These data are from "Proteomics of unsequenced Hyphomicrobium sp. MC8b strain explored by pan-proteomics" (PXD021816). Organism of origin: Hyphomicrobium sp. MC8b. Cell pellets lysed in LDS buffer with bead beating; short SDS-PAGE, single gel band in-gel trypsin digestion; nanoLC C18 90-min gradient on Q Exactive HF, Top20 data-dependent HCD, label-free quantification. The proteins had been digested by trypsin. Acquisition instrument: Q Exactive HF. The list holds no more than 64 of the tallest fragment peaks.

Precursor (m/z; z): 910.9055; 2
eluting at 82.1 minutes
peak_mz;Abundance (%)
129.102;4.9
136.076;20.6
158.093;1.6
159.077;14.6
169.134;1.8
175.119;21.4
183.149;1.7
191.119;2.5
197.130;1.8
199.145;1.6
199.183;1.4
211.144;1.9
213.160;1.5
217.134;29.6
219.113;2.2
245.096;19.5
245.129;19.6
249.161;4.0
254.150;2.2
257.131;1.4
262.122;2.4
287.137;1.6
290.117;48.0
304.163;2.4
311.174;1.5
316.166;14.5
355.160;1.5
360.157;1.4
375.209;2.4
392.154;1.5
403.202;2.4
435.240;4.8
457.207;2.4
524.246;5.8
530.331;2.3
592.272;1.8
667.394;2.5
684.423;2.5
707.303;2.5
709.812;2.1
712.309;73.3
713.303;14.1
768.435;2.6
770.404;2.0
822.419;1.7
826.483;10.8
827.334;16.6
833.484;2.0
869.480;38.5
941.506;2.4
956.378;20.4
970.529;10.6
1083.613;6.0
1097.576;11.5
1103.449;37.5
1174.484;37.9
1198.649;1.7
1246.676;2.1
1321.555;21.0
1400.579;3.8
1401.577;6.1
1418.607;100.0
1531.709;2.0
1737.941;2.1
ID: TGMLPFAFEDGMGYER [confident]
Modified residues: none; Elemental formula: C81H117N19O25S2; Monoisotopic mass: 1819.7909 Da; Cleavages seen: 12 of 15; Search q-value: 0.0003; Observed mass: 1819.796 Da; Order not fixed by the main ion series: T1-G2, G11-M12, G13-Y14
Peaks accounted for:
m/z 136.08: Y immonium
m/z 158.09: y1-NH3
m/z 159.08: b2
m/z 175.12: y1
m/z 183.15: int. LP-CO
m/z 191.12: int. FA-CO
m/z 211.14: int. LP
m/z 217.13: int. PF-CO
m/z 219.11: int. FA
m/z 245.13: int. PF
m/z 262.12: a3
m/z 287.14: y2-NH3
m/z 290.12: b3
m/z 304.16: y2
m/z 316.17: int. PFA
m/z 375.21: a4
m/z 403.20: b4
m/z 524.25: y4
m/z 707.30: int. PFAFED
m/z 709.81: y12++
m/z 712.31: y6
m/z 827.33: y7
m/z 956.38: y8
m/z 1103.45: y9
m/z 1174.48: y10
m/z 1321.56: y11
m/z 1401.58: y12-NH3
m/z 1418.61: y12
m/z 1531.71: y13